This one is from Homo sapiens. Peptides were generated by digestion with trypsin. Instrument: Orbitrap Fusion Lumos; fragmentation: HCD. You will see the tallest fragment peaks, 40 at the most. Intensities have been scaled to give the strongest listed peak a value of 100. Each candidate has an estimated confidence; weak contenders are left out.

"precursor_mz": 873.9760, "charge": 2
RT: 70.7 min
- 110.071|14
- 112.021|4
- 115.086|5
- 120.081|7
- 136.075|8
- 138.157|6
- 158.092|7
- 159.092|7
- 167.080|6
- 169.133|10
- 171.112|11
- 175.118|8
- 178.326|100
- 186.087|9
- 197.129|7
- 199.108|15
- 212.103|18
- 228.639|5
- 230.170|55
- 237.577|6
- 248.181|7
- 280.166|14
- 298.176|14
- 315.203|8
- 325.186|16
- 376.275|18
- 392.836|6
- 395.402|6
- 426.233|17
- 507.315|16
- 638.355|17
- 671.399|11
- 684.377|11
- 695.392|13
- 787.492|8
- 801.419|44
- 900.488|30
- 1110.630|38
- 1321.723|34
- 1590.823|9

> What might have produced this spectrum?
TPVQPNPIVYMMK[TMT6plex]
Reliability: near certain
Alternatives: none in contention

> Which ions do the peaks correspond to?
376.275 is y1 | 507.315 is y2 | 638.355 is y3 | 801.419 is y4 | 900.488 is y5 | 1110.630 is y7 | 1321.723 is y9 | 199.108 is b2 | 298.176 is b3 | 426.233 is b4 | 280.166 is b3-H2O | 171.112 is a2 | 169.133 is int(PV-CO) | 197.129 is int(PV) | 212.103 is int(PN) | 325.186 is int(PVQ) | 136.075 is imm. Y | 230.170 is cleaved tag

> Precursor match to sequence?
We calculate m/z 873.9778, so the error is -2.1 ppm.

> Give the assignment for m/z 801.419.
The ion observed at m/z 801.419 is y4. It represents the last 4 residues (YMMK), charge 1+.

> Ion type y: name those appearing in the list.
y1, y2, y3, y4, y5, y7 and y9.